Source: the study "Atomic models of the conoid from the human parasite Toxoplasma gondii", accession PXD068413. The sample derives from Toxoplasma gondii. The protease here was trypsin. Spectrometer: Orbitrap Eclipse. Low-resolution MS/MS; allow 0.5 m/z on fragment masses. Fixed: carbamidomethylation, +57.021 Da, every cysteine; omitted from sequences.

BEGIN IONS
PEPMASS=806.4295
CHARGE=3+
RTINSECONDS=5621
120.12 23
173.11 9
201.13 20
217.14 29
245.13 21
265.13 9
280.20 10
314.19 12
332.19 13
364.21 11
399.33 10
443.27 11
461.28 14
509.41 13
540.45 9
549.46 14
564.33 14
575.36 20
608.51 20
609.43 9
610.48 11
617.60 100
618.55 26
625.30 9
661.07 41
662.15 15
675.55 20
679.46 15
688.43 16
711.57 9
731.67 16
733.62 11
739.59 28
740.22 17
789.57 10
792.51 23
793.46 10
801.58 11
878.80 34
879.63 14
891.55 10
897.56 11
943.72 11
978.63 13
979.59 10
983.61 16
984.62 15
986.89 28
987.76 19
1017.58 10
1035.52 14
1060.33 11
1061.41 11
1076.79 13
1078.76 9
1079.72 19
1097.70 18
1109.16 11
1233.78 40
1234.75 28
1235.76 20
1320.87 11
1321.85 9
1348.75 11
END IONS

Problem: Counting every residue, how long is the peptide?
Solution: The peptide has 23 residues.

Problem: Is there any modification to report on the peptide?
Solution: Yes. The peptide carries the following: oxidation on M4 and oxidation on M14.

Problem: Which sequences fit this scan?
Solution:
  HIGM(ox)VAGGTGVTPM(ox)FQLLSSILR (0.99)

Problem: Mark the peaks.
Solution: 120.12 is imm. F, 280.20 is a3, 540.45 is b12-H2O(2+), 549.46 is b12(2+), 575.36 is y5, 625.30 is b6, 661.07 is y11(2+), 688.43 is y6, 711.57 is y12(2+), 739.59 is b8, 789.57 is y14(2+), 801.58 is y7, 897.56 is b10, 1076.79 is y9, 1097.70 is b12, 1320.87 is y11, 1321.85 is y11 M+1

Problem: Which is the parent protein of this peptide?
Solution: NADH-cytochrome b5 reductase (TGME49_262910, A0A125YK00), residues 213 to 235.

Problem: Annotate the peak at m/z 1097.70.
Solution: The ion b12 gives the peak at m/z 1097.70; it corresponds to the first 12 residues (HIGMVAGGTGVT), charge 1+.

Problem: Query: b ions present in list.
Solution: b6, b8, b10 and b12.